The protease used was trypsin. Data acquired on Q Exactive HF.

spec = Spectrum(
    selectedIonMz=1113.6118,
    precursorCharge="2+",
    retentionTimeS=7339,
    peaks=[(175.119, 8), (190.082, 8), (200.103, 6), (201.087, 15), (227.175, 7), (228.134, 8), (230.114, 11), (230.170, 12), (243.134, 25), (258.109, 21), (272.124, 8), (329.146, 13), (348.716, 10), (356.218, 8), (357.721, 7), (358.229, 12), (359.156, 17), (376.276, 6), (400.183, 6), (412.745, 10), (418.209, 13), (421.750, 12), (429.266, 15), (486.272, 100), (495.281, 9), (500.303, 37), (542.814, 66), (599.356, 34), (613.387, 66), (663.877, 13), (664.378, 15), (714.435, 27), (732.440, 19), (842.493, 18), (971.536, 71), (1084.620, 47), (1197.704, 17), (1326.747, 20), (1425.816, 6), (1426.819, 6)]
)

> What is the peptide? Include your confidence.
#1 (tmt)-QAAITQELLEVVAGAEALNG: 99%

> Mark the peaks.
190.082 [y_2+]; 200.103 [int. AGA]; 201.087 [int. AE]; 227.175 [int. LL]; 228.134 [int. LN]; 230.114 [int. TQ]; 230.170 [intact tag]; 243.134 [int. EL]; 258.109 [int. QE]; 272.124 [int. AEA]; 329.146 [int. AGAE]; 356.218 [int. ELL]; 358.229 [b_1+]; 359.156 [int. TQE]; 429.266 [b_2+]; 500.303 [b_3+]; 613.387 [b_4+]; 714.435 [b_5+]; 842.493 [b_6+]; 971.536 [b_7+]; 1084.620 [b_8+]; 1197.704 [b_9+]; 1326.747 [b_10+]; 1425.816 [b_11+]; 1426.819 [b_11+ iso1]

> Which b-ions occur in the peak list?
b1, b2, b3, b4, b5, b6, b7, b8, b9, b10 and b11.

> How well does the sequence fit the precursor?
The mass error is -0.7 ppm, as the calculated m/z is 1113.6126.

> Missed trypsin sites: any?
None.

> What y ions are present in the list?
y2.